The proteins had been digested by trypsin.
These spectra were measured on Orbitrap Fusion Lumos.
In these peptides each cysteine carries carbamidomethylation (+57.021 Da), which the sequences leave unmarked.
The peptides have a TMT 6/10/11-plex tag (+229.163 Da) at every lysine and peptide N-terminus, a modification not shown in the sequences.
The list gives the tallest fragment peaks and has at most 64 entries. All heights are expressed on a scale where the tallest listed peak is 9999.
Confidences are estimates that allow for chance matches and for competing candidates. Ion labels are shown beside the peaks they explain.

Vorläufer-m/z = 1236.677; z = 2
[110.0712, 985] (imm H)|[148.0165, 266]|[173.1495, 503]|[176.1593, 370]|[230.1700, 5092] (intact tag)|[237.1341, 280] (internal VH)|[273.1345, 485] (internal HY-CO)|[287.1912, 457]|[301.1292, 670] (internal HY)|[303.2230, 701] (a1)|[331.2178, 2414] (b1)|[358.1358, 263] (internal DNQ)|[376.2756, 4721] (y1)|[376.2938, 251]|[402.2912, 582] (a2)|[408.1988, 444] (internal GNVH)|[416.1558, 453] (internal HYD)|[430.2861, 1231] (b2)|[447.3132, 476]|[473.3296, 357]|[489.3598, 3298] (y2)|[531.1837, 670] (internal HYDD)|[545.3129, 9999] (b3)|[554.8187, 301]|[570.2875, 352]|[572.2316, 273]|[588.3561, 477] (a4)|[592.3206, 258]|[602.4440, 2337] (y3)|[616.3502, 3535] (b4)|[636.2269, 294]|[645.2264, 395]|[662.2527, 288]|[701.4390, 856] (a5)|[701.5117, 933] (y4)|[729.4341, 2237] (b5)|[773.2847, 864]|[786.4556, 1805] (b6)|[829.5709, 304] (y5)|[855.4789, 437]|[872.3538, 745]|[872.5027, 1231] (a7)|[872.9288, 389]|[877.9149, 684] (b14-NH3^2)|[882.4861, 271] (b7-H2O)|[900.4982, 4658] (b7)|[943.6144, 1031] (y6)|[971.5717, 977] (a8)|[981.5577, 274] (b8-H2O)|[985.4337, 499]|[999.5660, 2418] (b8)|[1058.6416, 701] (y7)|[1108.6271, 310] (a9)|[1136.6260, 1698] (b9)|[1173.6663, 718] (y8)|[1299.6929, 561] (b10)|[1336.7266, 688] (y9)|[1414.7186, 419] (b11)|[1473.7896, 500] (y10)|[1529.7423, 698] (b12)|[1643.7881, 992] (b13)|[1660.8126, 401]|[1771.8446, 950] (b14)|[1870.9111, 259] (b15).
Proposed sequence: TVDALGNVHYDDNQVILK 0.99
Modified residues: only the fixed ones; Calculated monoisotopic mass: 2471.3426 Da; Bonds covered: 17 of 17; Observed mass: 2471.339 Da